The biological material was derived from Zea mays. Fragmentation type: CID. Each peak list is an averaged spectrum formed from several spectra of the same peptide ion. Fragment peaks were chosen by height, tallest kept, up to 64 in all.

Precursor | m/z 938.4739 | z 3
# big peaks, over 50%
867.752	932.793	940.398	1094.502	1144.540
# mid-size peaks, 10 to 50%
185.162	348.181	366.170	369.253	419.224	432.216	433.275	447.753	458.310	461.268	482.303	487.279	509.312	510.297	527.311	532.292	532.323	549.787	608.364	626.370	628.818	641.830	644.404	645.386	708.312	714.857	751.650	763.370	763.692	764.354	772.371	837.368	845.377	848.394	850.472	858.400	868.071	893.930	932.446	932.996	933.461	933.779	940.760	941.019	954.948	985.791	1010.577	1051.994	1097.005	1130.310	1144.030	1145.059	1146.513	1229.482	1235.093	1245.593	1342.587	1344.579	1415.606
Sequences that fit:
1. VLNSIVSHGC[+57.0215]FLTEC[+57.0215]SVEHSVIGIR (90%)
Mods: carbamidomethylation on C10 and carbamidomethylation on C15 | Chemical formula: C121H197N35O38S2 | Theoretical neutral mass: 2812.4000 Da | Intensity explained: 43%
Labelled peaks: y4+ (458.310); y6+ +SV (644.404); y11++ (628.818); y19++ (1094.502); y20++ +V (1144.030); y23+++ +NSI (867.752); b5+ (527.311); b6+ +V (626.370); b8+ +SH (850.472); b13++ (714.857); b22++ (1235.093); b5-H2O+ (509.312); b5-NH3+ (510.297); b6-H2O+ (608.364); b16-H2O++ (893.930); a2+ (185.162); precursor-H2O+++ (932.446); precursor-NH3+++ (932.793); internal VEH (366.170); y23+++ 13C (868.071); y20++ 13C (1144.540); y20++ 13C2 (1145.059)